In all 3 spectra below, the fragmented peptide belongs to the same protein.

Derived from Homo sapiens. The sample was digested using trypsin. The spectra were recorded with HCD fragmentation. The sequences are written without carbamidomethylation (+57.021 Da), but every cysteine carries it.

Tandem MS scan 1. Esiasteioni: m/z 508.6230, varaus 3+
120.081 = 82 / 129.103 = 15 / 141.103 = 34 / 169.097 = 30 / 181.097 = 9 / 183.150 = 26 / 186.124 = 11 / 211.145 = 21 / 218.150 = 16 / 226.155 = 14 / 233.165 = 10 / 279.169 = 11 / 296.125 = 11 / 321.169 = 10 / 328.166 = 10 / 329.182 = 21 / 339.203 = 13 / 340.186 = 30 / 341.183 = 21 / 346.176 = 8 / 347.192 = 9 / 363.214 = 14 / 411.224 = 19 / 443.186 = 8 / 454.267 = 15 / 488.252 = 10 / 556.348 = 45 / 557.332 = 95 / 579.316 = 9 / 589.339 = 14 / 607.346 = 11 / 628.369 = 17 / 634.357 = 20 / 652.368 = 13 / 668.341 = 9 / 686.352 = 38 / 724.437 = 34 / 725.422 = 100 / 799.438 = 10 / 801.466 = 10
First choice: PKDPTFIPAPIQ[+0.9840]AK (0.99)
Assignments:
120.081 = 82 "imm F" / 129.103 = 15 "y(1)-H2O+" / 141.103 = 34 "internal PA-CO" / 169.097 = 30 "internal PA" / 181.097 = 9 "unassigned" / 183.150 = 26 "internal IP-CO" / 186.124 = 11 "unassigned" / 211.145 = 21 "internal IP" / 218.150 = 16 "y(2)+" / 226.155 = 14 "b(2)+" / 233.165 = 10 "unassigned" / 279.169 = 11 "y(5)++" / 296.125 = 11 "unassigned" / 321.169 = 10 "unassigned" / 328.166 = 10 "internal PTF-H2O" / 329.182 = 21 "y(3)-H2O+" / 339.203 = 13 "unassigned" / 340.186 = 30 "internal PIQ[+0.9840]" / 341.183 = 21 "b(3)+" / 346.176 = 8 "internal PTF" / 347.192 = 9 "y(3)+" / 363.214 = 14 "y(7)++" / 411.224 = 19 "internal APIQ[+0.9840]" / 443.186 = 8 "unassigned" / 454.267 = 15 "unassigned" / 488.252 = 10 "unassigned" / 556.348 = 45 "unassigned" / 557.332 = 95 "y(5)+" / 579.316 = 9 "internal PAPIQ[+0.9840]A" / 589.339 = 14 "b(11)++" / 607.346 = 11 "unassigned" / 628.369 = 17 "y(6)+" / 634.357 = 20 "unassigned" / 652.368 = 13 "unassigned" / 668.341 = 9 "b(6)-H2O+" / 686.352 = 38 "b(6)+" / 724.437 = 34 "unassigned" / 725.422 = 100 "y(7)+" / 799.438 = 10 "b(7)+" / 801.466 = 10 "unassigned"

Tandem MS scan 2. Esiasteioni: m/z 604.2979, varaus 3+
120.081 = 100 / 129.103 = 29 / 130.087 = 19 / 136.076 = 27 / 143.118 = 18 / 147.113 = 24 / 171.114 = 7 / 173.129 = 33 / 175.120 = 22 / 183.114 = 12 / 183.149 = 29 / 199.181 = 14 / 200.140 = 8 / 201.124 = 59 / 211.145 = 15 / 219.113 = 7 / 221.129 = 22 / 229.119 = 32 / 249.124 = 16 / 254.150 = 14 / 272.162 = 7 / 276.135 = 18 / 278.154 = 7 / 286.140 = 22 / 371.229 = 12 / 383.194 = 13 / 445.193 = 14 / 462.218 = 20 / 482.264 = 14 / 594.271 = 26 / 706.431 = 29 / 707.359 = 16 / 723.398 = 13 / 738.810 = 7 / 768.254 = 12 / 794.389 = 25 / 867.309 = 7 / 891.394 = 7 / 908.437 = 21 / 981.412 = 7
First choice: VEGLTFQQNSLNWM[+15.9949]K (0.95)
Assignments:
120.081 = 100 "imm F" / 129.103 = 29 "y(1)-H2O+" / 130.087 = 19 "y(1)-NH3+" / 136.076 = 27 "unassigned" / 143.118 = 18 "internal GL-CO" / 147.113 = 24 "y(1)+" / 171.114 = 7 "internal GL" / 173.129 = 33 "unassigned" / 175.120 = 22 "unassigned" / 183.114 = 12 "unassigned" / 183.149 = 29 "unassigned" / 199.181 = 14 "unassigned" / 200.140 = 8 "unassigned" / 201.124 = 59 "a(2)+" / 211.145 = 15 "unassigned" / 219.113 = 7 "unassigned" / 221.129 = 22 "internal TF-CO" / 229.119 = 32 "b(2)+" / 249.124 = 16 "internal TF" / 254.150 = 14 "internal GLT-H2O" / 272.162 = 7 "internal GLT" / 276.135 = 18 "internal FQ" / 278.154 = 7 "unassigned" / 286.140 = 22 "b(3)+" / 371.229 = 12 "unassigned" / 383.194 = 13 "unassigned" / 445.193 = 14 "unassigned" / 462.218 = 20 "y(3)-H2O+" / 482.264 = 14 "b(5)-H2O+" / 594.271 = 26 "y(4)+" / 706.431 = 29 "unassigned" / 707.359 = 16 "y(5)+" / 723.398 = 13 "unassigned" / 738.810 = 7 "unassigned" / 768.254 = 12 "unassigned" / 794.389 = 25 "y(6)+" / 867.309 = 7 "unassigned" / 891.394 = 7 "unassigned" / 908.437 = 21 "y(7)+" / 981.412 = 7 "unassigned"

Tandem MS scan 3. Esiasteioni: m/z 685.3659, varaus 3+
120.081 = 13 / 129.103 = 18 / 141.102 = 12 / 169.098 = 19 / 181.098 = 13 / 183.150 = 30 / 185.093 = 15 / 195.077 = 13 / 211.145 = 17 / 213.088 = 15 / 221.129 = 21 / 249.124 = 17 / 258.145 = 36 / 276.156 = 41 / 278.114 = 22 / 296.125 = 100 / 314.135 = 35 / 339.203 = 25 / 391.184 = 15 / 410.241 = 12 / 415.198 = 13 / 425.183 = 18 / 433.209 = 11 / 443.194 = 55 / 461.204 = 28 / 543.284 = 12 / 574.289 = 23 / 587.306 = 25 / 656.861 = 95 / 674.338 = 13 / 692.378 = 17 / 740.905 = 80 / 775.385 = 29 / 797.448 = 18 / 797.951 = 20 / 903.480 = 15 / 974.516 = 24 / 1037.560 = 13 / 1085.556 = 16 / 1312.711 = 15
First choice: DPTFIPAPIQAKTSPVDEK (0.99)
Assignments:
120.081 = 13 "imm F" / 129.103 = 18 "y(1)-H2O+" / 141.102 = 12 "internal PA-CO" / 169.098 = 19 "internal PA" / 181.098 = 13 "unassigned" / 183.150 = 30 "internal IP-CO" / 185.093 = 15 "a(2)+" / 195.077 = 13 "b(2)-H2O+" / 211.145 = 17 "internal IP" / 213.088 = 15 "b(2)+" / 221.129 = 21 "internal TF-CO" / 249.124 = 17 "internal TF" / 258.145 = 36 "y(2)-H2O+" / 276.156 = 41 "y(2)+" / 278.114 = 22 "unassigned" / 296.125 = 100 "b(3)-H2O+" / 314.135 = 35 "b(3)+" / 339.203 = 25 "internal PIQ" / 391.184 = 15 "y(3)+" / 410.241 = 12 "internal APIQ" / 415.198 = 13 "unassigned" / 425.183 = 18 "unassigned" / 433.209 = 11 "a(4)+" / 443.194 = 55 "b(4)-H2O+" / 461.204 = 28 "b(4)+" / 543.284 = 12 "y(10)-NH3++" / 574.289 = 23 "b(5)+" / 587.306 = 25 "y(5)+" / 656.861 = 95 "y(12)++" / 674.338 = 13 "y(6)+" / 692.378 = 17 "y(13)++" / 740.905 = 80 "y(14)++" / 775.385 = 29 "y(7)+" / 797.448 = 18 "y(15)++" / 797.951 = 20 "y(15)++ iso1" / 903.480 = 15 "y(8)+" / 974.516 = 24 "y(9)+" / 1037.560 = 13 "unassigned" / 1085.556 = 16 "y(10)-NH3+" / 1312.711 = 15 "y(12)+"

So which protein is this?
Angiotensinogen (AGT, P01019).

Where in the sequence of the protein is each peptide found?
PKDPTFIPAPIQAK (53-66), DPTFIPAPIQAKTSPVDEK (55-73), VEGLTFQQNSLNWMK (347-361).

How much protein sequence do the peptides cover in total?
The covered part amounts to 36 of 476 residues (8%).